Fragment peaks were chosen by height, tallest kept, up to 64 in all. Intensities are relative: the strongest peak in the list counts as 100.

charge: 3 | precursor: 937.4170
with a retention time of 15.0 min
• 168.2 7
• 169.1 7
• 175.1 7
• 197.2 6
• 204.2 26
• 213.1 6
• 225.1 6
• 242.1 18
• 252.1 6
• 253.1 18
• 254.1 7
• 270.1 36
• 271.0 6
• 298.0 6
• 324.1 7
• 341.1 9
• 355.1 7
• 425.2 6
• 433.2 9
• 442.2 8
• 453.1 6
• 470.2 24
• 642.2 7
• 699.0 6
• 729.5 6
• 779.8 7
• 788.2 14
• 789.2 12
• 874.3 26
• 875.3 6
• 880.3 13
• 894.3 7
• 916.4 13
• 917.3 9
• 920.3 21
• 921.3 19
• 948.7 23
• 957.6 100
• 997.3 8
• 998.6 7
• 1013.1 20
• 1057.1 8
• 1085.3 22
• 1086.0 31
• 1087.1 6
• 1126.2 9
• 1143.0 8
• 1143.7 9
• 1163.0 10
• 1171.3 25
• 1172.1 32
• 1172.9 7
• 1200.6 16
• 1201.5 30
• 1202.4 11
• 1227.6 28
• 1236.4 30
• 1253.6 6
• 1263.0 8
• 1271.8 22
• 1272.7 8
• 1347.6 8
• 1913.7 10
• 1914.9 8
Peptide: [Carbamidomethyl]-DPAEGDGAQPEETPRDGDKPEETQGK
Probability: 30%
Neutral mass: 2809.229 Da
Peak labels: 204.2 (y(2)), 242.1 (a(2)), 252.1 (b(2)-H2O), 270.1 (b(2)), 341.1 (b(3)), 433.2 (y(4)), 442.2 (a(4)), 453.1 (b(4)-NH3), 470.2 (b(4)), 642.2 (b(6)), 779.8 (y(14)++), 880.3 (b(9)-H2O or y(25)+++), 916.4 (y(8)), 917.3 (y(8) isotope), 1085.3 (y(20)++), 1143.0 (y(21)++), 1171.3 (y(22)++), 1236.4 (b(12)-NH3), 1253.6 (b(12))

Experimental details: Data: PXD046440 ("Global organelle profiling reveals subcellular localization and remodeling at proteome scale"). Species listed for the study: Homo sapiens and Human coronavirus OC43. Sample details: strain: HEK293; material: cells. Digestion enzyme: trypsin. Instrument: Orbitrap Fusion Lumos, HCD. MS2 resolution: low (0.5 m/z tolerance).